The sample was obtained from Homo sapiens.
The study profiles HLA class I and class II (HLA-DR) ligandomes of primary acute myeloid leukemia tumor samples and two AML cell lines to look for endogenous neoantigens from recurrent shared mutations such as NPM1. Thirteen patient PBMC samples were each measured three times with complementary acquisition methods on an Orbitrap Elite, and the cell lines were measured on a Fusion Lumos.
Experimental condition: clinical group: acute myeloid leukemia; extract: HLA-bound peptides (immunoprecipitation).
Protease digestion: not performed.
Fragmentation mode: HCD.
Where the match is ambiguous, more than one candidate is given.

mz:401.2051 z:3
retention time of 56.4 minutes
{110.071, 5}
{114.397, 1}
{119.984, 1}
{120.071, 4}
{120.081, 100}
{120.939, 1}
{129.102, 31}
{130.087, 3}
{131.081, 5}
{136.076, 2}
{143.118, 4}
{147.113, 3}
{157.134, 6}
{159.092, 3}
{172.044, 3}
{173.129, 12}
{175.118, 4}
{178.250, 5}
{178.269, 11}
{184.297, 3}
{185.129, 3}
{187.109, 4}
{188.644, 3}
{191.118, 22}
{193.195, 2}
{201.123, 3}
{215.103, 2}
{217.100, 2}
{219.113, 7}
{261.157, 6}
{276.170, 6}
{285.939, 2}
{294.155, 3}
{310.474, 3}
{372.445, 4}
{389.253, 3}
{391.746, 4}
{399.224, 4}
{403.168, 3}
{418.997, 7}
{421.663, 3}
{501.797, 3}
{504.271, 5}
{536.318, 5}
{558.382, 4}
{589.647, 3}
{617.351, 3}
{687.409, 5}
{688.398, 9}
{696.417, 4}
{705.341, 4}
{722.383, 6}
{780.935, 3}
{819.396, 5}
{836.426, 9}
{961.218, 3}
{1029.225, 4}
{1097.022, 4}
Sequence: FAFNGEFKNK
Reliability: 99%
Modified residues: none
Theoretical neutral mass: 1200.5928 Da
Precursor mass error: +0.6 ppm
Matched intensity: 55%
Cleavages seen: 7 of 9
Source protein: Inorganic pyrophosphatase 2, mitochondrial (PPA2, Q9H2U2)
Location: 252-261
Stretches of unproven order: F1-A2, G5-E6
Ions assigned: immonium F 120.081, y1-H2O 129.102, y1-NH3 130.087, y2++ 131.081, y1 147.113, a2 191.118, b2 219.113, y2 261.157, FK internal 276.170, y3 389.253, y4 536.318, y6 722.383, y7-NH3 819.396, y7 836.426